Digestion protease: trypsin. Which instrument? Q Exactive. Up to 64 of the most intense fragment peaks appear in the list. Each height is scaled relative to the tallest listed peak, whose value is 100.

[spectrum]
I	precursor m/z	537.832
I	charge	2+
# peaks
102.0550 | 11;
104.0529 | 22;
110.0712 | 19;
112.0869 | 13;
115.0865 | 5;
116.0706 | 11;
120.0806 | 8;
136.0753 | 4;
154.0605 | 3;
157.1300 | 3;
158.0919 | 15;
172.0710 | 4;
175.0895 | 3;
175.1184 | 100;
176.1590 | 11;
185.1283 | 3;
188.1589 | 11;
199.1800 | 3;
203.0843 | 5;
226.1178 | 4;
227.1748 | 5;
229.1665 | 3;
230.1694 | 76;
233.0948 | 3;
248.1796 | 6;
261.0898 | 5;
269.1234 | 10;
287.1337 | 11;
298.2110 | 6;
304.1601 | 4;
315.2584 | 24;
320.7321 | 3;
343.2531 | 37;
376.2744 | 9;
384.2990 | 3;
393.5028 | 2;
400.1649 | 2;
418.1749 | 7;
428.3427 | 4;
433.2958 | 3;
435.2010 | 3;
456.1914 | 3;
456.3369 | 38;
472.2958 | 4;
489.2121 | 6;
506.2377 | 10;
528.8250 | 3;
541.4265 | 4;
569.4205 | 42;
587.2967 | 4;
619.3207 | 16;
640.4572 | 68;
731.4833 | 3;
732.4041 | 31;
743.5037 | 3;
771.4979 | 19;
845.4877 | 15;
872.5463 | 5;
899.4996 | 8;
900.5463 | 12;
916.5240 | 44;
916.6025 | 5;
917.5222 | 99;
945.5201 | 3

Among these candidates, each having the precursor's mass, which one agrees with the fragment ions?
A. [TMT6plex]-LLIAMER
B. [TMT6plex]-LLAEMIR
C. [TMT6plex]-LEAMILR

Option: A; peptide: [TMT6plex]-LLIAMER. b and y ions matched to peaks: 12 for A, 6 for B and 5 for C.

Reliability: very high, 99%
Fragment matches:
| m/z | ion |
|---|---|
| 102.0550 | Imm-E |
| 104.0529 | Imm-M |
| 112.0869 | Imm-R-NH3 |
| 158.0919 | y1-NH3 |
| 175.0895 | int(AM-CO) |
| 175.1184 | y1 |
| 185.1283 | int(IA) |
| 199.1800 | int(LI-CO) |
| 203.0843 | int(AM) |
| 227.1748 | int(LI) |
| 230.1694 | tag ion |
| 233.0948 | int(ME-CO) |
| 261.0898 | int(ME) |
| 287.1337 | y2-NH3 |
| 298.2110 | int(LIA) |
| 304.1601 | y2 |
| 315.2584 | a1 |
| 343.2531 | b1 |
| 418.1749 | y3-NH3 |
| 428.3427 | a2 |
| 435.2010 | y3 |
| 456.3369 | b2 |
| 489.2121 | y4-NH3 |
| 506.2377 | y4 |
| 528.8250 | precursor-H2O^2 |
| 541.4265 | a3 |
| 569.4205 | b3 |
| 619.3207 | y5 |
| 640.4572 | b4 |
| 732.4041 | y6 |
| 743.5037 | a5 |
| 771.4979 | b5 |
| 872.5463 | a6 |
| 900.5463 | b6 |